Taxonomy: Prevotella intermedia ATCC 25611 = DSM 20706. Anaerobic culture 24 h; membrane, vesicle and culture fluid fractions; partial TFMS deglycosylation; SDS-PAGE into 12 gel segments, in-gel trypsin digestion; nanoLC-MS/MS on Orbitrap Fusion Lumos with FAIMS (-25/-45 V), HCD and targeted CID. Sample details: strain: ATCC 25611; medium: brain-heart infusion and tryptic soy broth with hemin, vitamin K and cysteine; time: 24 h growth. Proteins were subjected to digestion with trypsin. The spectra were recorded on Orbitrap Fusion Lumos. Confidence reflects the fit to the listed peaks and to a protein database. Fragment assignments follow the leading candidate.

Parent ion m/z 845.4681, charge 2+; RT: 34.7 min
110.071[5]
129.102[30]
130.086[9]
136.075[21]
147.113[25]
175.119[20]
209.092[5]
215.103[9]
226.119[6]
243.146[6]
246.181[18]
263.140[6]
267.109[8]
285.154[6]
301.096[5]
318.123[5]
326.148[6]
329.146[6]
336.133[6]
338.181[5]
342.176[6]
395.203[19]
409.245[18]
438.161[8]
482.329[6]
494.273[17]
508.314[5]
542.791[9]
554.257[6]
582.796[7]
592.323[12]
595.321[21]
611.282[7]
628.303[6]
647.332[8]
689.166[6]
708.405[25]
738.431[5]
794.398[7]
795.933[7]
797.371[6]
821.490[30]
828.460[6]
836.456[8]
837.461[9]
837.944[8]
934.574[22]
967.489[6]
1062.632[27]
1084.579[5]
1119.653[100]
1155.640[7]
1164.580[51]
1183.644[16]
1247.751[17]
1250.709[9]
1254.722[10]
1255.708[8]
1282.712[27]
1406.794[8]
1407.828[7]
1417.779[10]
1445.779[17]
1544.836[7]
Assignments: {"136.075": "imm Y", "175.119": "y1", "215.103": "b2", "243.146": "int. NK", "329.146": "b3", "338.181": "y2", "395.203": "y3", "494.273": "y4", "554.257": "b5-NH3", "595.321": "y5", "611.282": "b6-NH3", "628.303": "b6", "708.405": "y6", "795.933": "y14++", "821.490": "y7", "836.456": "p-H2O++", "934.574": "y8", "1062.632": "y9", "1119.653": "y10", "1247.751": "y11"}
Sequence: VDNNKGQILLTVGYR
How sure: 0.99
Molecular formula: C74H124N22O23 | Monoisotopic mass: 1688.9210 Da | Cleavages seen: 14 of 14 | Precursor neutral mass: 1688.922 Da | Order taken from the database: none